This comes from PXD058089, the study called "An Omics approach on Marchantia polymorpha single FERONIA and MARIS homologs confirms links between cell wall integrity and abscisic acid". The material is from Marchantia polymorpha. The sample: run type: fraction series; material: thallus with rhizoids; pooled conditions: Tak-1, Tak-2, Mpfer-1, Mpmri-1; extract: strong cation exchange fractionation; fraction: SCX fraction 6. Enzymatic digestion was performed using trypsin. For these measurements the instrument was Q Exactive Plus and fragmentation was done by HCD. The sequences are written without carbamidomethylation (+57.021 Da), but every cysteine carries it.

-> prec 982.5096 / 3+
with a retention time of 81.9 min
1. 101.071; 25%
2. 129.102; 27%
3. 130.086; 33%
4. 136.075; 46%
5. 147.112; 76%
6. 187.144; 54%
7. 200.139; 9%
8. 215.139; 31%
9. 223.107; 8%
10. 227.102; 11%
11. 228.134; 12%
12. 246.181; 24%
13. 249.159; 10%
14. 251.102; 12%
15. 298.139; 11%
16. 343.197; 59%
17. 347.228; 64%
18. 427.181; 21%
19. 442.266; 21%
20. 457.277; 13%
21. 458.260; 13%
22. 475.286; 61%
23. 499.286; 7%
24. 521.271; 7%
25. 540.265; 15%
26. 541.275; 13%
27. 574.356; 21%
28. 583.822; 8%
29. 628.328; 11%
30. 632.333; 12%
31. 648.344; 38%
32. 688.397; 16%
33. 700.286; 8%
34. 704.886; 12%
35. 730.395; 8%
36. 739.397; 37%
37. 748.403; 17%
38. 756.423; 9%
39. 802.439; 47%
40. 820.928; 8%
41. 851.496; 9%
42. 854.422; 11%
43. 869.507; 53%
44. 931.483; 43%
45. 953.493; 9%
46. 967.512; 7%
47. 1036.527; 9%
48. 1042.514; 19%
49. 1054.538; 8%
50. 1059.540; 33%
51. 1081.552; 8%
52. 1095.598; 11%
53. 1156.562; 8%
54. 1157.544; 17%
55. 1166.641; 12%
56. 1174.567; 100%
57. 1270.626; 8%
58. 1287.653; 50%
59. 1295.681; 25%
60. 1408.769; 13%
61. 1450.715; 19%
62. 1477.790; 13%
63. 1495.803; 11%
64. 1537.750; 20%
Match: TIQVGEKLPEAELSYLDQENNVQTVK, 99%
Error: +1.4 ppm; Bond coverage: 23 of 25; Source protein: peptidylprolyl isomerase (AXG93_1406s1220, A0A176W0D8); Protein positions: 150-175; Residues whose order the peaks leave open: T1-I2, P9-E10
Interpreted peaks: 1174.567 [y_10]; 147.112 [y_1]; 347.228 [y_3]; 475.286 [y_4]; 343.197 [b_3]; 187.144 [a_2]; 869.507 [b_8]; 1287.653 [y_11]; 802.439 [y_7]; 136.075 [Imm-Y]; 931.483 [y_8]; 648.344 [b_12^2]; 739.397 [b_7-NH3]; 130.086 [y_1-NH3]; 1059.540 [y_9]; 215.139 [b_2]; 129.102 [y_1-H2O]; 1295.681 [b_12]; 101.071 [Imm-Q]; 246.181 [y_2]; 574.356 [y_5]; 427.181 [PEAE internal]; 442.266 [b_4]; 1537.750 [y_13]; 1042.514 [y_9-NH3]; 1450.715 [y_12]; 1157.544 [y_10-NH3]; 748.403 [b_14^2]; 688.397 [y_6]; 540.265 [PEAEL internal]; 1477.790 [b_14-H2O]; 457.277 [y_4-H2O]; 458.260 [y_4-NH3]; 1408.769 [b_13]; 228.134 [QV internal]; 251.102 [SY internal]; 704.886 [b_13^2]; 1166.641 [b_11]; 298.139 [PEA internal]; 628.328 [b_6]; 1095.598 [b_10]; 1495.803 [b_14]; 227.102 [PE internal]; 200.139 [QV-CO internal]; 756.423 [b_7]; 851.496 [b_8-H2O]; 1270.626 [y_11-NH3]; 820.928 [b_15-H2O^2]; 583.822 [b_11^2]; 223.107 [SY-CO internal]; 1156.562 [y_10-H2O]; 521.271 [y_9-H2O^2]; 499.286 [b_5]